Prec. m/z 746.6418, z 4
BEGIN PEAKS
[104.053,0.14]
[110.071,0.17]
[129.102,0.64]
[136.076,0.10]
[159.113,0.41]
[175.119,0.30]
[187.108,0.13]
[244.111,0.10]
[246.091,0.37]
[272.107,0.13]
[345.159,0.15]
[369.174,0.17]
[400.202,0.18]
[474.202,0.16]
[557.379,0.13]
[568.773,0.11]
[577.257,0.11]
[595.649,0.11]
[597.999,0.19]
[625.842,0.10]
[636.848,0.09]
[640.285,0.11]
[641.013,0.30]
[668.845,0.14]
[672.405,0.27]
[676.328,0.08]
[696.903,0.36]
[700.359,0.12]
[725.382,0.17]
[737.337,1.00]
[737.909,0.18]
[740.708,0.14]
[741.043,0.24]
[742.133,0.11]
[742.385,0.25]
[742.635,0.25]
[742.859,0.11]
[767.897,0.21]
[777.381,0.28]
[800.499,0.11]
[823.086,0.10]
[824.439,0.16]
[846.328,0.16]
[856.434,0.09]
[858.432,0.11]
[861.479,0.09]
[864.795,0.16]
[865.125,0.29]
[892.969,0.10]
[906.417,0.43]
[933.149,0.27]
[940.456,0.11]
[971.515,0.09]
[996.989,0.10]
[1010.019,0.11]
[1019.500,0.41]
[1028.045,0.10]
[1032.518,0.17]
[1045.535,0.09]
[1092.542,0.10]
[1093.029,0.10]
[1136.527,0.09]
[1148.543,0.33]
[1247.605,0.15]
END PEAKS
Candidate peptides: {"SVEDYHRAKLHIFDNQTEKDLAVVR": "strong, 90%"}
Modifications: none
Precursor error: +2.3 ppm
Intensity explained: 32%
Protein match: UDP-N-acetylmuramoylalanine--D-glutamate ligase (murD, B2UPV8)
Position in protein: 189-213
Precursor neutral mass: 2982.538 Da
Order not fixed by the main ion series: S1-V2, E3-L10, F13-D14, N15-E18, L21-V24
What each peak is:
BEGIN PEAKS
[104.053,0.14] n/a
[110.071,0.17] imm. H
[129.102,0.64] n/a
[136.076,0.10] imm. Y
[159.113,0.41] a2
[175.119,0.30] y1
[187.108,0.13] b2
[244.111,0.10] n/a
[246.091,0.37] n/a
[272.107,0.13] n/a
[345.159,0.15] n/a
[369.174,0.17] n/a
[400.202,0.18] n/a
[474.202,0.16] n/a
[557.379,0.13] y5
[568.773,0.11] n/a
[577.257,0.11] n/a
[595.649,0.11] y15+++
[597.999,0.19] n/a
[625.842,0.10] n/a
[636.848,0.09] y11++
[640.285,0.11] n/a
[641.013,0.30] n/a
[668.845,0.14] b11++
[672.405,0.27] y6
[676.328,0.08] n/a
[696.903,0.36] n/a
[700.359,0.12] n/a
[725.382,0.17] b12++
[737.337,1.00] n/a
[737.909,0.18] n/a
[740.708,0.14] n/a
[741.043,0.24] n/a
[742.133,0.11] p-H2O++++
[742.385,0.25] p-NH3++++
[742.635,0.25] p-NH3++++ isotope
[742.859,0.11] n/a
[767.897,0.21] y13++
[777.381,0.28] n/a
[800.499,0.11] y7
[823.086,0.10] n/a
[824.439,0.16] y14++
[846.328,0.16] n/a
[856.434,0.09] b14++
[858.432,0.11] n/a
[861.479,0.09] n/a
[864.795,0.16] n/a
[865.125,0.29] n/a
[892.969,0.10] y15++
[906.417,0.43] n/a
[933.149,0.27] y23+++
[940.456,0.11] n/a
[971.515,0.09] n/a
[996.989,0.10] n/a
[1010.019,0.11] n/a
[1019.500,0.41] b17-NH3++
[1028.045,0.10] n/a
[1032.518,0.17] n/a
[1045.535,0.09] n/a
[1092.542,0.10] n/a
[1093.029,0.10] n/a
[1136.527,0.09] n/a
[1148.543,0.33] n/a
[1247.605,0.15] n/a
END PEAKS

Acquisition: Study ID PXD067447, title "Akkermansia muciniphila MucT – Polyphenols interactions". Source species: Akkermansia muciniphila ATCC BAA-835. The digest was prepared with trypsin. The peptide ions were fragmented by HCD; the mass spectrometer was Orbitrap Exploris 480.